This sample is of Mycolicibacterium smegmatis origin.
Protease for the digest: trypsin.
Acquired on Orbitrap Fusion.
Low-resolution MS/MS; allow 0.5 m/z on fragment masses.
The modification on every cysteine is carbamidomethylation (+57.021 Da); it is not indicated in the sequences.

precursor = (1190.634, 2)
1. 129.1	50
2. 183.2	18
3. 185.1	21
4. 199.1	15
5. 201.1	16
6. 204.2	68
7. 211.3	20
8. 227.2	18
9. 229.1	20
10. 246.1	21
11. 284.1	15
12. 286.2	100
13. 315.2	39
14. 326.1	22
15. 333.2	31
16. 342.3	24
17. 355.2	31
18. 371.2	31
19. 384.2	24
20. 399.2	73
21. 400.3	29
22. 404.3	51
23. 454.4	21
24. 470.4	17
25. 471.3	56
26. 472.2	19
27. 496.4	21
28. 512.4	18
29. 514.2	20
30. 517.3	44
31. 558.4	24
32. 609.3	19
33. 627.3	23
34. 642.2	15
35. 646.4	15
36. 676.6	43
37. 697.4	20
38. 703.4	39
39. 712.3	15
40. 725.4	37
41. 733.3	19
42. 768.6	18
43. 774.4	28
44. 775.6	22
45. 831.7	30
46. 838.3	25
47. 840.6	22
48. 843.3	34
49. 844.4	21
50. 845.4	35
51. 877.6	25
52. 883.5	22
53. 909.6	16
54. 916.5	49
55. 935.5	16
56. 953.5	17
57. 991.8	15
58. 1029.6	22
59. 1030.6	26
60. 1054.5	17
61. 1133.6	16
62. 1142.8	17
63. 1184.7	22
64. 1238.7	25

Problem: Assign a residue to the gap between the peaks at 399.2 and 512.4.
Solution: The residue mass of leucine or isoleucine (L/I) is 113.1, which matches the gap of 113.2.

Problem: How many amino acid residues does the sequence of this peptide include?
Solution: Residues: 24.

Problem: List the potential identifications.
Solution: DLGLLDPEKADAIIAAAGEIAEGK (confidence 99%)

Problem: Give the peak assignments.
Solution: y2 204.2, y3 333.2, y4 404.3, y5 517.3, y6 646.4, y7 703.4, y8 774.4, y9 845.4, y10 916.5, y11 1029.6, y12 1142.8, y18²⁺ 877.6, y20²⁺ 991.8, b2 229.1, b3 286.2, b4 399.2, b5 512.4, b6 627.3, b12 1238.7, b13²⁺ 676.6, b15²⁺ 768.6, y1-H2O 129.1, y3-H2O 315.2, b6-H2O 609.3, a2 201.1, a4 371.2, a9 953.5

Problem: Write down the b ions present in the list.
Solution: b2, b3, b4, b5, b6, b12, b13 and b15.